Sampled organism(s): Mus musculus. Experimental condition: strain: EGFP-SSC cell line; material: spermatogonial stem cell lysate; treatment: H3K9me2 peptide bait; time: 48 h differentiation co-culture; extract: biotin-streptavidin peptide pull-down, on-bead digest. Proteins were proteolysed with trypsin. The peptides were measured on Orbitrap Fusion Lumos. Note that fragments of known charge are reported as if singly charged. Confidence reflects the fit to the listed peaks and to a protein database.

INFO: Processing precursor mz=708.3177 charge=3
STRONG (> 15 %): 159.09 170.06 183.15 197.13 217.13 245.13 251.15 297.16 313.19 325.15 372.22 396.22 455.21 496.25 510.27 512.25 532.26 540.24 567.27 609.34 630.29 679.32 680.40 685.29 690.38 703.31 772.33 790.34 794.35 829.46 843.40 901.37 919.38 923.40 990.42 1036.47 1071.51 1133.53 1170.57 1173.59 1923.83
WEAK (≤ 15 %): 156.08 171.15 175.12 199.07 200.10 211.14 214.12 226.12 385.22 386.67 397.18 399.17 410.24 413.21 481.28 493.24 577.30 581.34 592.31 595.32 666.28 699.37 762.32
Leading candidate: HLSDSYSEAPLEDFC(cam)PQK
ID confidence: 99%
Chemical formula: C92H135N23O33S; Calculated mass: 2121.9313 Da; Precursor mass error: -0.0 ppm; Backbone bonds with an ion: 12 of 17; From protein: Protein RRP5 homolog (Pdcd11, Q6NS46)
Peaks accounted for:
- 183.15: internal PL-CO
- 211.14: internal PL
- 226.12: internal PQ
- 251.15: b2+
- 372.22: y3+
- 386.67: b7-H2O++
- 455.21: internal PLED
- 532.26: y4+
- 540.24: b5+
- 567.27: y9++
- 679.32: y5+
- 685.29: b6-H2O+
- 703.31: b6+
- 762.32: internal PLEDFC(cam)
- 772.33: b7-H2O+
- 790.34: b7+
- 794.35: y6+
- 901.37: b8-H2O+
- 919.38: b8+
- 923.40: y7+
- 990.42: b9+
- 1036.47: y8+
- 1133.53: y9+